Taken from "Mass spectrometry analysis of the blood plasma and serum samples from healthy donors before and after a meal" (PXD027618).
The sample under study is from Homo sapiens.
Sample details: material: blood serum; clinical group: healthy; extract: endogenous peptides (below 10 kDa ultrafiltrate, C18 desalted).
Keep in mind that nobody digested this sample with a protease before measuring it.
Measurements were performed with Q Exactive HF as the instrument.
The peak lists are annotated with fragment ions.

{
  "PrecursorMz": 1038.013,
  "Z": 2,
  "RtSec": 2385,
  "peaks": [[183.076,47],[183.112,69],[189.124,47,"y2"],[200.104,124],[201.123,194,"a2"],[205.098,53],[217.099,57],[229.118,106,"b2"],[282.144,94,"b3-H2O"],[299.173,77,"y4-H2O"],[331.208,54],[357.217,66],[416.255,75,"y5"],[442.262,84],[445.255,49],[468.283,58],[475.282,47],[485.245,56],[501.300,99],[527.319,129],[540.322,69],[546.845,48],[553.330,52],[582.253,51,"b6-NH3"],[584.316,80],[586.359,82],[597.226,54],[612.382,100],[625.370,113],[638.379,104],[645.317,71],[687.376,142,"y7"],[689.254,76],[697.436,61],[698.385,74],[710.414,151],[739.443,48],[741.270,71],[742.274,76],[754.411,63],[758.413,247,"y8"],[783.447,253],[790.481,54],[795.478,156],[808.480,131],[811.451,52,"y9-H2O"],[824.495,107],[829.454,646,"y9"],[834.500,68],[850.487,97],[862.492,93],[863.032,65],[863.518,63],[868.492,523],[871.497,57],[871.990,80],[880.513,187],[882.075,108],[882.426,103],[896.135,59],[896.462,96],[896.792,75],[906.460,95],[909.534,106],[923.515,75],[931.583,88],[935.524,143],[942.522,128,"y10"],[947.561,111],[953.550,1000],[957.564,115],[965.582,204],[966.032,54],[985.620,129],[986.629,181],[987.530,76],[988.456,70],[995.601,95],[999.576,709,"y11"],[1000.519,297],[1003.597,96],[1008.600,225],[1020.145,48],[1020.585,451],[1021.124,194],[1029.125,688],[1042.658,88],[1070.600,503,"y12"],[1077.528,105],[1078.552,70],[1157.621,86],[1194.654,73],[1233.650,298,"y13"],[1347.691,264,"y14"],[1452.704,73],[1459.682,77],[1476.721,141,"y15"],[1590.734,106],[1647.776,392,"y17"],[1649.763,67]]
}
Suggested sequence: EVAQGNENYAGIAARDVAGGL, very strong
Mods: none | Intensity explained: 29% | Bonds covered: 13 of 20 | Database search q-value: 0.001 | Precursor neutral mass: 2074.011 Da | Order taken from the database: E1-V2, A3-Q4, G5-N6, R15-D16, V17-G19, G20-L21